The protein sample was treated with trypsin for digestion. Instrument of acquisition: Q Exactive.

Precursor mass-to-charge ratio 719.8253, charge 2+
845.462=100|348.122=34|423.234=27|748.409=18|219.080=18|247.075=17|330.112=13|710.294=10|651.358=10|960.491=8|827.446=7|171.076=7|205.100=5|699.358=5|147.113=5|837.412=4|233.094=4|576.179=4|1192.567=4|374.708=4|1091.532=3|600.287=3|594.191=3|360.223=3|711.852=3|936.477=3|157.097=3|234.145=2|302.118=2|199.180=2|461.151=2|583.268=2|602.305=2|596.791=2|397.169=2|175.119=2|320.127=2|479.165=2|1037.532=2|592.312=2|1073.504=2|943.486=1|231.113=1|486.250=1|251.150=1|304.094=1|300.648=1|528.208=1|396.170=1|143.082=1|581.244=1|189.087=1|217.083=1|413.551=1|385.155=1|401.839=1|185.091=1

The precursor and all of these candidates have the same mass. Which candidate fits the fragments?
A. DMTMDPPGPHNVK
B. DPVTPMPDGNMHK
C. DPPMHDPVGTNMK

A = DMTMDPPGPHNVK.

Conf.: 0.99
Matched peaks: 147.113 (y1), 360.223 (y3), 651.358 (y6), 748.409 (y7), 374.708 (y7++), 845.462 (y8), 423.234 (y8++), 960.491 (y9), 1091.532 (y10), 1192.567 (y11), 596.791 (y11++), 247.075 (b2), 348.122 (b3), 479.165 (b4), 594.191 (b5), 330.112 (b3-H2O), 461.151 (b4-H2O), 576.179 (b5-H2O), 219.080 (a2), 320.127 (a3), 205.100 (MT-CO internal), 233.094 (MT internal), 600.287 (PPGPHN internal), 602.305 (PGPHNV internal)